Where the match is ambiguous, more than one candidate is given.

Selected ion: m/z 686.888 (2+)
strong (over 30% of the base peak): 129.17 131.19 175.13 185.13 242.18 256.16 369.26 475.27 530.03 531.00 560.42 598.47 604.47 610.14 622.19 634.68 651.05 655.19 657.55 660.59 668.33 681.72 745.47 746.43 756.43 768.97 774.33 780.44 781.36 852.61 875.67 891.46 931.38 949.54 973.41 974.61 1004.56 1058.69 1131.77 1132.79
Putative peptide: ALALETSRAWVR
Posterior probability: 90%
Chemical formula: C61H101N19O17 | Theoretical neutral mass: 1371.7623 Da | Share of listed intensity explained: 17% | Cleavages seen: 6 of 11 | Order not shown by the fragments: A1-L2, S7-V11
Assignments:
175.13: y1 +R
774.33: y6
875.67: y7 +T
1004.56: y8 +E
185.13: b2 +AL
256.16: b3 +A
369.26: b4 +L

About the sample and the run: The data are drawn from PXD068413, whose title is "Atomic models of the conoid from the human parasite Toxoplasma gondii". The analysed material came from Toxoplasma gondii. enzyme=trypsin. Mass spectrometer used: Orbitrap Eclipse. Low-resolution MS/MS; allow 0.5 m/z on fragment masses.